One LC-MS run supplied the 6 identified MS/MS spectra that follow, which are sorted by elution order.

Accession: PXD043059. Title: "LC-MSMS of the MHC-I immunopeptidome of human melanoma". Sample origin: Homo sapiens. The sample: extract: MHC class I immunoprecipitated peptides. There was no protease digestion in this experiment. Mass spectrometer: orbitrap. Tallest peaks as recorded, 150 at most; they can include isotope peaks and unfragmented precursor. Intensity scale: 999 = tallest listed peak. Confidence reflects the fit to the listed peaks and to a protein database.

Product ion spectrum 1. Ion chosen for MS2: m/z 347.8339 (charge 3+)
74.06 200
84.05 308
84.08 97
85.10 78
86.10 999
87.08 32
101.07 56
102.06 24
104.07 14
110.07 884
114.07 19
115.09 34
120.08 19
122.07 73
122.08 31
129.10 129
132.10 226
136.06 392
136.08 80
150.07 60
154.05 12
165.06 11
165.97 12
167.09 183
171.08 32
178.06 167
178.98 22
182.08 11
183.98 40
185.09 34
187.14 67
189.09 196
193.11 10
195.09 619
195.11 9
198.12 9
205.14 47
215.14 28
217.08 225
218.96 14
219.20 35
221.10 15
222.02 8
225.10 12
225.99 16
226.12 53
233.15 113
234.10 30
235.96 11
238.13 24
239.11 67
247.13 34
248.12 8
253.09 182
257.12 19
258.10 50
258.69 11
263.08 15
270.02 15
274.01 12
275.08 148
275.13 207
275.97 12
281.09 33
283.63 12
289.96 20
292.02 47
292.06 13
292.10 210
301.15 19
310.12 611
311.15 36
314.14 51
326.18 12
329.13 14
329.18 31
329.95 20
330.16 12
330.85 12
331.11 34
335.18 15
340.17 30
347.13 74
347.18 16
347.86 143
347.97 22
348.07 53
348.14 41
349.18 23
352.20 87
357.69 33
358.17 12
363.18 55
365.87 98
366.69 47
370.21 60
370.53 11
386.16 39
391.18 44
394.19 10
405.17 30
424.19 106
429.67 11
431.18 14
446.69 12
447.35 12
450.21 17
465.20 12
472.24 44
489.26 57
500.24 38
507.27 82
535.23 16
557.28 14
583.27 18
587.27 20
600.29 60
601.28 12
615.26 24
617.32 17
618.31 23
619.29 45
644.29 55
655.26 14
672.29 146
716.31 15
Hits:
1. GHDPQHHTI	very strong
Chemical formula: C44H64N16O14
Protein's organism: Homo sapiens
Observed mass: 1040.480 Da
Identified fragments: 74.06 [immonium T], 84.05 [immonium Q-NH3], 86.10 [immonium L/I], 101.07 [immonium Q], 110.07 [immonium H], 132.10 [y1], 167.09 [a2], 195.09 [b2], 198.12 [internal-PQ-CO], 215.14 [y2-H2O], 221.10 [internal-HT-H2O], 225.10 [internal-HD-CO], 226.12 [internal-PQ], 233.15 [y2], 239.11 [internal-HT], 247.13 [internal-HH-CO], 253.09 [internal-HD], 275.13 [internal-HH], 292.10 [b3-H2O], 310.12 [b3], 352.20 [y3-H2O], 357.69 [y6-H2O++], 363.18 [internal-PQH], 366.69 [y6++], 370.21 [y3], 405.17 [b7++], 446.69 [b8-H2O++], 489.26 [y4-H2O], 500.24 [internal-PQHH], 507.27 [y4], 535.23 [b5], 601.28 [internal-PQHHT], 618.31 [y5-NH3], 644.29 [a6], 655.26 [b6-NH3], 672.29 [b6]

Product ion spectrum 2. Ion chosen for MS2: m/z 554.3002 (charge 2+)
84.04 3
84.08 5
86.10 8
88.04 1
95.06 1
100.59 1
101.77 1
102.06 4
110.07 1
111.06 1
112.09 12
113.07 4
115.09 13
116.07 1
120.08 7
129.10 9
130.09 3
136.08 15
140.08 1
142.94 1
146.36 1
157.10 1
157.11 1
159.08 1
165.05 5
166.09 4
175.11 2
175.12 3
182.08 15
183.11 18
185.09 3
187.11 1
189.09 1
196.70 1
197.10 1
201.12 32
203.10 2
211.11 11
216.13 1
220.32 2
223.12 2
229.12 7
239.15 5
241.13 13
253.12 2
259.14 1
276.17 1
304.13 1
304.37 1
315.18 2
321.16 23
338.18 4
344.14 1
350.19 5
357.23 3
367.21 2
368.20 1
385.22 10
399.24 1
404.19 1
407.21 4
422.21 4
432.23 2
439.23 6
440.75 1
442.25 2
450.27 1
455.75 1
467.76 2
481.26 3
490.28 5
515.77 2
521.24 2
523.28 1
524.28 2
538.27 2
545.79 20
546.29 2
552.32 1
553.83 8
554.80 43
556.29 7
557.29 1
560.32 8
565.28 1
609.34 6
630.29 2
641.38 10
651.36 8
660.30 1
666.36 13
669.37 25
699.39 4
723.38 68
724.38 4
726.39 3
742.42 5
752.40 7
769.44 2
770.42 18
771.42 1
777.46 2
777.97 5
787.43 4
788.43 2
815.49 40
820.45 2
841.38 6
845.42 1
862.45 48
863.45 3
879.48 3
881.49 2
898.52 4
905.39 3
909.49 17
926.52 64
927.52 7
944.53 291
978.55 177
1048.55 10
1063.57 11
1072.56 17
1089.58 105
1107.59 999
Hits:
1. EVRGGGLTRY	very strong
Chemical formula: C47H78N16O15
Protein's organism: Homo sapiens
Observed mass: 1106.586 Da
Identified fragments: 84.04 [immonium E-H2O], 86.10 [immonium L/I], 102.06 [a1], 112.09 [immonium R-NH3], 136.08 [immonium Y], 182.08 [y1], 201.12 [a2], 211.11 [b2-H2O], 229.12 [b2], 241.13 [b5-H2O++], 321.16 [y2-NH3], 338.18 [y2], 357.23 [a3], 367.21 [b3-H2O], 368.20 [b3-NH3], 385.22 [b3], 422.21 [y3-NH3], 439.23 [y3], 442.25 [b4], 538.27 [b6-H2O], 552.32 [y4], 556.29 [b6], 557.29 [b6 isotope], 609.34 [y5], 641.38 [a7], 651.36 [b7-H2O], 666.36 [y6], 669.37 [b7], 723.38 [y7], 724.38 [y7 isotope], 742.42 [a8], 752.40 [b8-H2O], 770.42 [b8], 771.42 [b8 isotope], 862.45 [y8-NH3], 863.45 [y8-NH3 isotope], 879.48 [y8], 909.49 [b9-NH3], 926.52 [b9], 927.52 [b9 isotope], 978.55 [y9], 1107.59 [precursor]

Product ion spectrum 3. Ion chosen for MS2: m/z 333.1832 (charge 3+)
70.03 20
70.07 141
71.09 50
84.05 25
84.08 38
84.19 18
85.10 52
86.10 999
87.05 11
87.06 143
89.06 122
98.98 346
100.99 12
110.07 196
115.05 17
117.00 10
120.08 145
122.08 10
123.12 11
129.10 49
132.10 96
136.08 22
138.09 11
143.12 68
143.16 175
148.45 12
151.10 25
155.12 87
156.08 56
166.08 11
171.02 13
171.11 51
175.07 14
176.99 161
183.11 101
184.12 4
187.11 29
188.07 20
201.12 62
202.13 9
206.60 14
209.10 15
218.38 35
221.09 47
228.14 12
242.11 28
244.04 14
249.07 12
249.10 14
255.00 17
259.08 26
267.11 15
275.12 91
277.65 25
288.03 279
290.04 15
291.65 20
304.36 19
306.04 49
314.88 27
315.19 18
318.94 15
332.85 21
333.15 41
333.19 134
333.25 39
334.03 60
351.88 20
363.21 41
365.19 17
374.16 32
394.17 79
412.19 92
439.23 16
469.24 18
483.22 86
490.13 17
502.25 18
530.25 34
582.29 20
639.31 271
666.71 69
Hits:
1. HHHAVGLNL	very strong
Chemical formula: C44H68N16O11
Protein's organism: Homo sapiens
Observed mass: 996.528 Da
Identified fragments: 86.10 [immonium L/I], 87.06 [immonium N], 110.07 [immonium H], 132.10 [y1], 206.60 [b3++], 242.11 [b4++], 275.12 [b2], 291.65 [b5++], 365.19 [internal-HAVG], 394.17 [b3-H2O], 412.19 [b3], 483.22 [b4], 582.29 [b5], 639.31 [b6]

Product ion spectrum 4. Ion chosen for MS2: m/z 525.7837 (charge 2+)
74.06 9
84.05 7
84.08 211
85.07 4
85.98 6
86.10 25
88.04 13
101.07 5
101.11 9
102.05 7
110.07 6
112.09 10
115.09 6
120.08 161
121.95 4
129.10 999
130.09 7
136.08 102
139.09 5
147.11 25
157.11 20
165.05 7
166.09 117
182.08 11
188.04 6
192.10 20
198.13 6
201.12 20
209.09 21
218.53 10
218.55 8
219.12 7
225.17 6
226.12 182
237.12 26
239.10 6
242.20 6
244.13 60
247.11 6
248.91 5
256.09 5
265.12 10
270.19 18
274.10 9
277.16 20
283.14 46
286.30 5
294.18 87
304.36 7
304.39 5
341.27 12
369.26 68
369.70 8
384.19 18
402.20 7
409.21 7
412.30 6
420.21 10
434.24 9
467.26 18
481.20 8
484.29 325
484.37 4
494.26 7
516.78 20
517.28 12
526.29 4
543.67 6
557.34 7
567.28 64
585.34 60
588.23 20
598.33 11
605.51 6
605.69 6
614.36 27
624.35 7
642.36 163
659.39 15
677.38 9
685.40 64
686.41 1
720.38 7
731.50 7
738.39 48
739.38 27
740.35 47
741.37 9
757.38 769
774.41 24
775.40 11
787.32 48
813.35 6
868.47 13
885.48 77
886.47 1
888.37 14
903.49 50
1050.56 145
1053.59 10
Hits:
1. RLVDTGDKF	very strong
Chemical formula: C46H75N13O15
Protein's organism: Homo sapiens
Observed mass: 1049.553 Da
Identified fragments: 74.06 [immonium T], 84.08 [immonium K-NH3], 86.10 [immonium L/I], 88.04 [immonium D], 101.11 [immonium K], 112.09 [immonium R-NH3], 120.08 [immonium F], 166.09 [y1], 242.20 [a2], 244.13 [internal-DK], 256.09 [internal-DTG-H2O], 270.19 [b2], 274.10 [internal-DTG], 277.16 [y2-NH3], 294.18 [y2], 341.27 [a3], 369.26 [b3], 402.20 [internal-TGDK], 409.21 [y3], 434.24 [b8-H2O++], 467.26 [b4-NH3], 484.29 [b4], 557.34 [a5], 567.28 [y5], 585.34 [b5], 614.36 [a6], 624.35 [b6-H2O], 642.36 [b6], 739.38 [b7-H2O], 757.38 [b7], 885.48 [b8], 1050.56 [precursor]

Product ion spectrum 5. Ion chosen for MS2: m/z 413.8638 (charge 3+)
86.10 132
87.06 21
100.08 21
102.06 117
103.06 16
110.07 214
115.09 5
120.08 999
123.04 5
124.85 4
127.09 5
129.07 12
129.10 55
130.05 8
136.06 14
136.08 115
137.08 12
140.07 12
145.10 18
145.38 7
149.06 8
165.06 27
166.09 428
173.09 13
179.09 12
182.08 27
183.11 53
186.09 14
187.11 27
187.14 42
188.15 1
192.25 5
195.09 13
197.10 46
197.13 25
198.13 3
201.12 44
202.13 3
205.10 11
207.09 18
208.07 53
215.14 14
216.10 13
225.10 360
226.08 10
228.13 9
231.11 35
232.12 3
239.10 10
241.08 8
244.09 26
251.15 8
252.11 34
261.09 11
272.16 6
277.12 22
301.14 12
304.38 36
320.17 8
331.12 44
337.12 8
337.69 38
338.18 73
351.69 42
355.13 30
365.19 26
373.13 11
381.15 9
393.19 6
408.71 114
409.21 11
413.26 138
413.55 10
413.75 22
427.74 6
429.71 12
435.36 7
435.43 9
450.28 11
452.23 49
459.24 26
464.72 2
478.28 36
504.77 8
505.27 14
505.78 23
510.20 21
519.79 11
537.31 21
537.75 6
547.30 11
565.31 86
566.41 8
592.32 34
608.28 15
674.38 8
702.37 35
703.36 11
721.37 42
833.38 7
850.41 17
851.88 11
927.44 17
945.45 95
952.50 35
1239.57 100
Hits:
1. SHLNIHNEEF	very strong
Chemical formula: C54H78N16O18
Protein's organism: Homo sapiens
Observed mass: 1238.570 Da
Identified fragments: 86.10 [immonium L/I], 87.06 [immonium N], 102.06 [immonium E], 110.07 [immonium H], 120.08 [immonium F], 166.09 [y1], 197.10 [a2], 207.09 [b2-H2O], 216.10 [internal-NE-CO], 225.10 [b2], 226.08 [internal-NE-H2O], 228.13 [internal-LN], 244.09 [internal-NE], 251.15 [internal-HL], 252.11 [internal-HN], 277.12 [y2-H2O], 320.17 [b3-H2O], 338.18 [b3], 351.69 [b6++], 355.13 [internal-NEE-H2O], 365.19 [internal-HLN], 373.13 [internal-NEE], 381.15 [internal-HNE], 408.71 [b7++], 409.21 [b7++ isotope], 452.23 [b4], 464.72 [b8-NH3++], 478.28 [internal-HLNI], 510.20 [internal-HNEE], 537.31 [a5], 537.75 [b9++], 547.30 [b5-H2O], 565.31 [b5], 674.38 [a6], 702.37 [b6], 927.44 [b8-H2O], 945.45 [b8], 1239.57 [precursor]

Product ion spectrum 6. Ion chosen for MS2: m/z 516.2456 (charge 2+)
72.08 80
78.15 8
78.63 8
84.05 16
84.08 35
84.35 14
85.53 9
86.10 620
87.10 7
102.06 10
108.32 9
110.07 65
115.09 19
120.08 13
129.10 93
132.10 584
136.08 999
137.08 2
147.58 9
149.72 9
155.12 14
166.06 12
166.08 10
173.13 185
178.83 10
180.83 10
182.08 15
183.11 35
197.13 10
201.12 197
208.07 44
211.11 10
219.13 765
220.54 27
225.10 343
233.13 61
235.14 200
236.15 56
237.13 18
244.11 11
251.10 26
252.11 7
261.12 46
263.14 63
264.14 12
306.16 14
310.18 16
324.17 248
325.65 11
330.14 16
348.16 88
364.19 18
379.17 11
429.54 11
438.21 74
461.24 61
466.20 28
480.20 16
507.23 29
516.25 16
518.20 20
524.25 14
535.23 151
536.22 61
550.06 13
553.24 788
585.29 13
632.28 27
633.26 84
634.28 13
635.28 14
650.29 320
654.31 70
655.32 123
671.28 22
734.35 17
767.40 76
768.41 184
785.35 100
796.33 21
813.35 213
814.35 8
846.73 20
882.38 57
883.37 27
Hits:
1. SHVNDPYSL	very strong
Chemical formula: C45H66N12O16
Observed mass: 1030.477 Da
Identified fragments: 72.08 [immonium V], 86.10 [immonium L/I], 87.10 [immonium L/I isotope], 110.07 [immonium H], 132.10 [y1], 136.08 [immonium Y], 137.08 [immonium Y isotope], 201.12 [y2-H2O], 219.13 [y2], 225.10 [b2], 233.13 [internal-PY-CO], 237.13 [internal-HV], 251.10 [internal-YS], 252.11 [internal-YS isotope], 261.12 [internal-PY], 306.16 [b3-H2O], 324.17 [b3], 325.65 [b6++], 330.14 [internal-PYS-H2O], 348.16 [internal-PYS], 364.19 [y3-H2O], 438.21 [b4], 461.24 [y4-H2O], 466.20 [internal-HVND], 507.23 [precursor-H2O++], 516.25 [precursor++], 535.23 [b5-H2O], 553.24 [b5], 632.28 [b6-H2O], 633.26 [b6-NH3], 650.29 [b6], 796.33 [b7-NH3], 813.35 [b7], 814.35 [b7 isotope], 882.38 [b8-H2O], 883.37 [b8-NH3]